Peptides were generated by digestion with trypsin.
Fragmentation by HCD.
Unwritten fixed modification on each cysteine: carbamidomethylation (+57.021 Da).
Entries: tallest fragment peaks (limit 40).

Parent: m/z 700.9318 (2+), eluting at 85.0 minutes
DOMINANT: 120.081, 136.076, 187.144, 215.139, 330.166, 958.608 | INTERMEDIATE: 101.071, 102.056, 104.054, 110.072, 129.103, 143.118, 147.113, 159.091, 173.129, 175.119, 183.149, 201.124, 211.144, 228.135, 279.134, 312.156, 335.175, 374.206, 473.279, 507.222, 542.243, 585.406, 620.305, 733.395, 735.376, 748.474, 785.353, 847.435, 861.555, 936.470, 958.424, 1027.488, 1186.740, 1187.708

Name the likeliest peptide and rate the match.
TLDLPLYILAIR - 99%

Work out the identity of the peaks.
175.119: y1 +R, 585.406: y5, 748.474: y6 +Y, 861.555: y7 +L, 958.608: y8 +P, 215.139: b2 +TL, 330.166: b3 +D, 312.156: b3-H2O, 187.144: a2, 183.149: int LP-CO, 211.144: int LP, 374.206: int PLY, 136.076: immonium Y
Probably co-isolated: EQFHATAIEILNLLGDGMK, 3+, precursor 700.70. Ions: 147.113: y1, 335.175: y3, 507.222: y5, 620.305: y6, 733.395: y7, 785.353: b7, 847.435: y8, 1027.488: b9